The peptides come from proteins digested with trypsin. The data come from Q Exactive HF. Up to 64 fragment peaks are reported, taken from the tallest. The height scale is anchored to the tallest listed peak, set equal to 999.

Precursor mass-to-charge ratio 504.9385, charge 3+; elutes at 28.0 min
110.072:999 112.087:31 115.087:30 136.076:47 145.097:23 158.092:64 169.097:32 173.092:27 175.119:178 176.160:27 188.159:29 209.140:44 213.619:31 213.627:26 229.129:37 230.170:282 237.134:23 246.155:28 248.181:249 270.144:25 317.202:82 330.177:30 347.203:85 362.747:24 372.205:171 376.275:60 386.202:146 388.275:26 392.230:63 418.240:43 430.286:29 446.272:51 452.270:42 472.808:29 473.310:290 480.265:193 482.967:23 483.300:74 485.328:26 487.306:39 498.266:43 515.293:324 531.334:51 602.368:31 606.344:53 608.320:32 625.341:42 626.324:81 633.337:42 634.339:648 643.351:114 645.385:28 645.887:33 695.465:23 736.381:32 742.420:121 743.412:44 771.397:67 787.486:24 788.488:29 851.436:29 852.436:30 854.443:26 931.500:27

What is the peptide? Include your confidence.
[+229.1629]-SYPGHVQPATAR
Est. probability: 0.99

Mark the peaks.
H immonium: 110.072
b4: 634.339
y5: 515.293
tag ion: 230.170
b2: 480.265
y1: 175.119
b5^2+: 386.202
y7: 742.420
y6: 643.351
y3: 347.203
b1: 317.202
y6-17: 626.324
b5: 771.397
y1-17: 158.092
a4: 606.344
Y immonium: 136.076
int HV-28: 209.140
y5-17: 498.266
y4: 418.240
a2: 452.270
y6-18: 625.341
y2-17: 229.129
int PA: 169.097
R-17 immonium: 112.087
y3-17: 330.177
y2: 246.155
int AT: 173.092
int PAT: 270.144
int AT-28: 145.097
int HV: 237.134